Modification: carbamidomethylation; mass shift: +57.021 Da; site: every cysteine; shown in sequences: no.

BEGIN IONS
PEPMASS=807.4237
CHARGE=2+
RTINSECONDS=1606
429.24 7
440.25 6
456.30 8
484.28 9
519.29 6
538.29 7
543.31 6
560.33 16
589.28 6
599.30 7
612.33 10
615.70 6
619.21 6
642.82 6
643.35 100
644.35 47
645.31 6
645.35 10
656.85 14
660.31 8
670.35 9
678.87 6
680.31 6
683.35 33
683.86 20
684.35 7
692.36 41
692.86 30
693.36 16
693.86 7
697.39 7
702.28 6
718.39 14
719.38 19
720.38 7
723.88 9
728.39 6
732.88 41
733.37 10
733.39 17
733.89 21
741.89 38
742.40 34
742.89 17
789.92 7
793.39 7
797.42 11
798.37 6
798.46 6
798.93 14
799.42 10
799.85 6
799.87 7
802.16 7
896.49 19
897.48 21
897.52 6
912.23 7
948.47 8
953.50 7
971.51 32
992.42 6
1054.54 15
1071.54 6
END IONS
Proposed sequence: AAGRVGMPGVSAGGNTVL (90%)
PTMs: none
Elemental formula: C67H116N22O22S
Share of listed intensity explained: 40%
Cleavages seen: 6 of 17
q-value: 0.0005
Organism: Homo sapiens
Fragment assignments: y6 (560.33); y8 +SA (718.39); y11 +PGV (971.51); b7 (643.35); b9 +PG (797.42); b10 +V (896.49); b12 +SA (1054.54); b16²⁺ (692.36); b17²⁺ +V (741.89); y4-NH3 (429.24); y6-NH3 (543.31); y11-H2O (953.50); a6 (484.28); b7 isotope (644.35); b9 isotope (798.37)

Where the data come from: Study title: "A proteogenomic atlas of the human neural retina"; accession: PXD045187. Species sampled: Homo sapiens. Experimental condition: material: neural retina; clinical group: healthy (no visual impairment). Proteins were cut into peptides with chymotrypsin. The mass spectrometer used for acquisition was timsTOF Pro 2. MS2 resolution: low (0.5 m/z tolerance).